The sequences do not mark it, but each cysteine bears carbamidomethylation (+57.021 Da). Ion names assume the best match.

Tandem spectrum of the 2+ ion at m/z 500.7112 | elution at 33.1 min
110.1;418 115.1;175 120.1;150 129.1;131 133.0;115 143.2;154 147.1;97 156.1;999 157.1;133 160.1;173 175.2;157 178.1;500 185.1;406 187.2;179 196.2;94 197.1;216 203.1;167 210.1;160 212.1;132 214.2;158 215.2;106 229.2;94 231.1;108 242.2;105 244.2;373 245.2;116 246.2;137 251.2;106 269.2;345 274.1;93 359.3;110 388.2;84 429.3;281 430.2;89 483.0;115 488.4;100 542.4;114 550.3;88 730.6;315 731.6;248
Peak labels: y1 +H at 156.1 | y2 +L at 269.2 | y3 +C at 429.3 | y4 +L at 542.4 | b2 +DD at 231.1 | y2-H2O at 251.2 | a2 at 203.1 | imm. H at 110.1 | y3 iso1 at 430.2
What it could be:
  DDNNLCLH (0.99)
PTMs: only the fixed ones; Theoretical neutral mass: 999.4080 Da; Error: -0.1 ppm; Intensity explained: 33%; Observed mass: 999.408 Da

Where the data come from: Digest: trypsin. Fragmentation = HCD. Low-resolution MS/MS; allow 0.5 m/z on fragment masses.